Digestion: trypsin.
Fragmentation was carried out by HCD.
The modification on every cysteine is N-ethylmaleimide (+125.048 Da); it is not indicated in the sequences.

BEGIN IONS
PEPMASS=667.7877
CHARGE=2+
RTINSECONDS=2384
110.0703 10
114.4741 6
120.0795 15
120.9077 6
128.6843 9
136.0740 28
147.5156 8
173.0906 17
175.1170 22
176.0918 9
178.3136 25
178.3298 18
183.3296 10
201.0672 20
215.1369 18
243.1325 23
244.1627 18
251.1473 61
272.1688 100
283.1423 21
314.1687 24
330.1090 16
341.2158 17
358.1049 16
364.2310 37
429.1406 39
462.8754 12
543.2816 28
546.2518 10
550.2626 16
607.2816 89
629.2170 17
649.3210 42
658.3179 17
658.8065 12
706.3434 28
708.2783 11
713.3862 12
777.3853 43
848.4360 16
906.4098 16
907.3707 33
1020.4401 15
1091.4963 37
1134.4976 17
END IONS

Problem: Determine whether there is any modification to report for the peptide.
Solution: Yes, as follows: oxidation on M10.

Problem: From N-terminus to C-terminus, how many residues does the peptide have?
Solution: Length: 11 residues.

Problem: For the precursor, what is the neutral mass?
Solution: Mass (neutral) 1333.561 Da, computed as (m/z − 1.00728) × 2.

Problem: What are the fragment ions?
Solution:
a2	173.0906
y1	175.1170
b3	429.1406
y5-CH4SO	543.2816
y4	550.2626
y5	607.2816
b5	629.2170
y6	706.3434
y7-CH4SO	713.3862
y7	777.3853

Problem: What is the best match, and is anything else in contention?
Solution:
- AECEAVGEVM(ox)R: very strong, 99%

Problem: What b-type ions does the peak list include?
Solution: b3 and b5.

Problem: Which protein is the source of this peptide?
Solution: dihydroxy-acid dehydratase (RHTO0S_01e00188g, A0A061AD56, Rhodotorula toruloides), residues 275 to 285; it is shared, with other genes numbering 2.